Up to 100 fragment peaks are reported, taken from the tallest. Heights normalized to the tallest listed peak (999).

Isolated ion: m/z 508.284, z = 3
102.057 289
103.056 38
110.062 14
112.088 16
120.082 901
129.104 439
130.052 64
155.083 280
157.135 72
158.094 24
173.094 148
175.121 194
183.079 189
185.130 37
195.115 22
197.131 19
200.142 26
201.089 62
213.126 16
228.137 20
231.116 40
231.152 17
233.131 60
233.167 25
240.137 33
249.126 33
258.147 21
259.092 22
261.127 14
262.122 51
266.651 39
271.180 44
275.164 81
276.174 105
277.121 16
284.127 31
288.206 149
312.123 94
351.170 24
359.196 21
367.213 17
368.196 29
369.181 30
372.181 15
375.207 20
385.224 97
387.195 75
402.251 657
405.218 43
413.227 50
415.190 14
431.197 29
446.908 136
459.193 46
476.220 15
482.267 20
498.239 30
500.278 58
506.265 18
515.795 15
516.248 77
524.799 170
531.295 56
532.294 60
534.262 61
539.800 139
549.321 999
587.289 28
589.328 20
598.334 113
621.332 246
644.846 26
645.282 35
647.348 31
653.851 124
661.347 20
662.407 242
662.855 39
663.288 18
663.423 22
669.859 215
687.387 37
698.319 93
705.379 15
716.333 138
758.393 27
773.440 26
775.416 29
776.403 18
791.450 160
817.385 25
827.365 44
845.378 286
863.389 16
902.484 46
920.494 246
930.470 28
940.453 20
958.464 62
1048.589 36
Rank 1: LAPYFRPEFLNR (80%) / LAPYFRPEFNLR (20%)
The order of two neighbouring residues is in doubt.
Precursor neutral mass: 1521.830 Da
Interpreted peaks, taking the likeliest candidate:
549.321	y(4)
120.082	imm. F
402.251	y(3)
102.057	imm. E
621.332	y(9)^2+
669.859	y(10)^2+
175.121	y(1)
539.800	y(8)^2+
446.908	y(10)^3+
385.224	y(3)-NH3
275.164	y(4)^2+
157.135	a(2)
532.294	y(4)-NH3
233.131	internal PY-CO
266.651	y(4)-NH3^2+
185.130	b(2)
249.126	internal EF-CO
775.416	y(6)
758.393	y(6)-NH3
200.142	internal LN-CO
158.094	y(1)-NH3
661.347	y(10)-NH3^2+
228.137	internal LN
375.207	internal FLN
277.121	internal EF
112.088	imm. R-NH3
705.379	y(11)^2+
261.127	internal PY

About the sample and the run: Recorded for this sample: material: bacterial cells; medium: meat simulation medium; time: exponential growth phase. The protease here was trypsin. Instrument used: Q Exactive HF-X. Fragmentation used: HCD.